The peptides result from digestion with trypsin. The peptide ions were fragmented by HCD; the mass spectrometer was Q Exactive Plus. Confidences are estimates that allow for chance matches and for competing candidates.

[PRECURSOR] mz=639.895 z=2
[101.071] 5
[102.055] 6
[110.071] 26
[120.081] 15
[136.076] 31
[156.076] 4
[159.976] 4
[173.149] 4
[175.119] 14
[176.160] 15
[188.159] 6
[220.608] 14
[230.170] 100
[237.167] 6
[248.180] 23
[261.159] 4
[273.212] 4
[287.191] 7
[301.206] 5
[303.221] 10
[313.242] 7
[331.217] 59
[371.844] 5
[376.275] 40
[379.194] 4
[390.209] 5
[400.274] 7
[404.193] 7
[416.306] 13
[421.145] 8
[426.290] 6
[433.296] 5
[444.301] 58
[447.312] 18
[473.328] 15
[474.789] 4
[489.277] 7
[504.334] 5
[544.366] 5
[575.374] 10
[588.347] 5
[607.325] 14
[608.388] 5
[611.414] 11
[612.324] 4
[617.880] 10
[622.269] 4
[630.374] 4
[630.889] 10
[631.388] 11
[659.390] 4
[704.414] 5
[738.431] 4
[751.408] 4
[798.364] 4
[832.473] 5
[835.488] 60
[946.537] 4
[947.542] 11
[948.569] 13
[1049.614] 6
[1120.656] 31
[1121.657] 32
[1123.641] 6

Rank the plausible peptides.
[TMT6plex]-TLPYQAK[TMT6plex]
Probability correct: 99%
Close rivals: none

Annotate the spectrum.
- 101.071: immonium Q
- 136.076: immonium Y
- 230.170: intact tag
- 303.221: a1
- 331.217: b1
- 376.275: y1
- 416.306: a2
- 426.290: b2-H2O
- 444.301: b2
- 447.312: y2
- 474.789: y6++
- 575.374: y3
- 630.889: precursor-H2O++
- 631.388: precursor-H2O++ isotope
- 704.414: b4
- 738.431: y4
- 832.473: b5
- 835.488: y5
- 948.569: y6

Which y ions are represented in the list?
y1, y2, y3, y4, y5 and y6.

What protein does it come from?
Cytochrome c-type protein (DQK91_18510, A0A6P1ZDG1), residues 179 to 185.

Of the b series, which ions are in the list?
b1, b2, b4 and b5.

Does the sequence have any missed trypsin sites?
None.